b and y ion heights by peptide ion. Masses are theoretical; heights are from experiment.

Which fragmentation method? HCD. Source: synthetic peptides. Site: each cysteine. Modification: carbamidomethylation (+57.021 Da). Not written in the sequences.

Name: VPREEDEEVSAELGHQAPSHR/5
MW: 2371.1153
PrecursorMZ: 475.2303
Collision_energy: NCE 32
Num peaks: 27
175.119 26 y1
197.128 7 b2
248.635 8 y4++
278.144 3 y7+++
312.178 6 y2
334.846 4 y9+++
363.674 9 b6++
399.210 13 y3
416.712 27 y7++
428.196 6 b7++
445.223 39 y8++
492.717 19 b8++
496.263 67 y4
501.765 55 y9++
566.286 46 y10++
567.300 57 y5
601.805 48 y11++
611.315 6 b5
645.321 100 y12++
694.855 11 y13++
695.358 61 y6
726.342 24 b6
832.417 10 y7
855.384 24 b7
889.439 25 y8
984.427 42 b8
1002.523 6 y9

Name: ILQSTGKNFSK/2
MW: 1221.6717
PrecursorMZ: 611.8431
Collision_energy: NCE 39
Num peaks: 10
147.113 44 y1
227.175 30 b2
234.145 35 y2
381.213 17 y3
495.256 45 y4
623.351 12 y5
680.373 33 y6
781.420 39 y7
868.452 100 y8
996.511 21 y9

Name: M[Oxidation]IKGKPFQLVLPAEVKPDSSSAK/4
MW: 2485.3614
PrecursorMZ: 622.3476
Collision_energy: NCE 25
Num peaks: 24
147.113 11 y1
261.127 7 b2
346.167 9 y7++
410.214 13 y8++
459.748 39 y9++
479.246 13 y5
523.634 3 b14+++
530.305 14 b9++
579.839 18 b10++
608.314 58 y12++
636.381 37 b11++
638.351 6 y18+++
664.856 18 y13++
670.048 8 b18+++
691.326 100 y7
700.056 11 y20+++
714.391 20 y14++
720.426 5 b13++
742.755 19 y21+++
780.449 6 y22+++
784.947 60 b14++
819.421 13 y8
834.481 35 b15++
1271.754 5 b11

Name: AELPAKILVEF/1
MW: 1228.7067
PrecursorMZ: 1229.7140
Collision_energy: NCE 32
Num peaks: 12
201.087 14 b2
314.171 19 b3
411.224 8 b4
482.261 14 b5
610.356 19 b6
723.440 100 b7
748.460 11 y6
836.524 50 b8
916.550 14 y8
935.592 27 b9
1029.634 3 y9
1064.635 11 b10

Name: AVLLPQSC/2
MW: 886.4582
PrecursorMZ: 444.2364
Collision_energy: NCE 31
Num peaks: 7
171.113 62 b2
179.048 5 y1
266.081 7 y2
284.197 30 b3
394.139 4 y3
491.192 100 y4
604.276 6 y5

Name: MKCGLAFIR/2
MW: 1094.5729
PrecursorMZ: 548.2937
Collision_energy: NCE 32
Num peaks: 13
175.119 19 y1
260.143 16 b2
288.203 21 y2
418.726 2 y7++
420.173 12 b3
435.271 4 y3
477.195 1 b4
482.773 26 y8++
506.309 14 y4
590.279 1 b5
619.393 5 y5
676.414 38 y6
836.445 100 y7

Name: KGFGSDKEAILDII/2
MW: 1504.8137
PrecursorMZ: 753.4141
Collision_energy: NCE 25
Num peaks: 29
132.102 1 y1
186.124 1 b2
245.186 8 y2
333.192 1 b3
360.213 2 y3
390.214 1 b4
425.209 1 b8++
460.727 2 b9++
473.297 2 y4
477.246 1 b5
517.269 10 b10++
573.811 20 b11++
586.381 1 y5
592.273 3 b6
631.325 100 b12++
687.867 78 b13++
720.367 2 b7
786.461 1 y7
849.410 2 b8
914.556 1 y8
920.447 4 b9
1029.583 1 y9
1033.531 10 b10
1146.615 7 b11
1173.636 1 y11
1261.642 8 b12
1320.705 1 y12
1374.726 1 b13
1377.726 2 y13

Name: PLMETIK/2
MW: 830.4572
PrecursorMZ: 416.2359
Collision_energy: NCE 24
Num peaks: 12
147.113 15 y1
211.144 27 b2
260.197 4 y2
342.185 4 b3
361.245 7 y3
367.709 1 y6++
471.227 5 b4
490.287 8 y4
572.275 9 b5
621.328 100 y5
685.359 1 b6
734.412 70 y6

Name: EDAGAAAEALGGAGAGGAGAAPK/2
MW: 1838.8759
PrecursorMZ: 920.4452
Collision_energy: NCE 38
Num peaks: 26
147.113 18 y1
244.166 100 y2
245.077 17 b2
315.203 34 y3
316.114 20 b3
373.135 12 b4
386.240 9 y4
443.261 31 y5
444.173 20 b5
514.298 12 y6
515.210 21 b6
571.320 13 y7
586.247 15 b7
628.341 26 y8
699.378 11 y9
715.289 7 b8
756.400 23 y10
786.326 2 b9
827.437 10 y11
884.458 15 y12
941.480 42 y13
1054.564 16 y14
1125.601 11 y15
1254.644 7 y16
1325.681 5 y17
1396.718 3 y18

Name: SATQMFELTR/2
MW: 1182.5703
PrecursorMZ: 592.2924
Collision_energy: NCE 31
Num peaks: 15
159.076 21 b2
175.119 13 y1
260.124 6 b3
276.167 11 y2
333.184 1 y5++
388.183 4 b4
389.251 15 y3
462.734 1 y7++
513.258 4 y8++
518.293 23 y4
519.223 3 b5
665.362 71 y5
796.402 100 y6
924.461 32 y7
1025.508 20 y8

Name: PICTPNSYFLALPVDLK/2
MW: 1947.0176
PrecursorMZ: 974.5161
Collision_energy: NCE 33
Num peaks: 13
147.113 21 y1
211.144 38 b2
260.197 31 y2
371.175 38 b3
375.224 6 y3
472.222 20 b4
571.345 100 y5
684.429 24 y6
738.909 9 y13++
755.466 22 y7
868.550 10 y8
1015.619 10 y9
1476.810 30 y13